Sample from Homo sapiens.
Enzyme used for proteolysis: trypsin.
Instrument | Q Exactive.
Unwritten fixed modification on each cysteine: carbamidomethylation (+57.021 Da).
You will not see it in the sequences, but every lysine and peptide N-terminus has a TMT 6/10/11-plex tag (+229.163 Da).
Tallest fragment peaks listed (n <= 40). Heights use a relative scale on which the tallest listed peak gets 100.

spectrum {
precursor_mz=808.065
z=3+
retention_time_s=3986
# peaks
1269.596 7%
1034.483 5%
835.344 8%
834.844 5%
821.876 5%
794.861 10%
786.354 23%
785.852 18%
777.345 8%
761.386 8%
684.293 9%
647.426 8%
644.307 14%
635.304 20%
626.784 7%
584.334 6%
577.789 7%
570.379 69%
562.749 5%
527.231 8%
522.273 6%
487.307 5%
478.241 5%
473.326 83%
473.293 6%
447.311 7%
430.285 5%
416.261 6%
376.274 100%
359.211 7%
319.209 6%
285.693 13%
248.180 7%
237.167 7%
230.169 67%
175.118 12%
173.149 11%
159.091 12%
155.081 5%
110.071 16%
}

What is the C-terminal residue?
K = lysine.

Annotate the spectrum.
376.274 y_1 +K, 473.326 y_2 +P, 237.167 y_2²⁺, 570.379 y_3 +P, 285.693 y_3²⁺, 359.211 b_1 +E, 527.231 b_7²⁺, 562.749 b_8²⁺ +A, 626.784 b_9²⁺ +Q, 684.293 b_10²⁺ +D, 834.844 b_12²⁺ +WD, 584.334 b_3-H3PO4, 478.241 b_7-H3PO4²⁺, 577.789 b_9-H3PO4²⁺, 1269.596 b_10-H3PO4, 635.304 b_10-H3PO4²⁺, 785.852 b_12-H3PO4²⁺, 159.091 imm(W), 230.169 whole tag, 786.354 b_12-H3PO4²⁺ isotope, 835.344 b_12²⁺ isotope

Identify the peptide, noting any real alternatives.
ERS(ph)GGEQAQDWDALPPK
Conf.: 99%

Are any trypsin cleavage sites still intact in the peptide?
Missed sites: 1, after R2.

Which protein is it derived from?
Ribosomal RNA small subunit methyltransferase NEP1 (EMG1, Q92979), residues 12 to 28.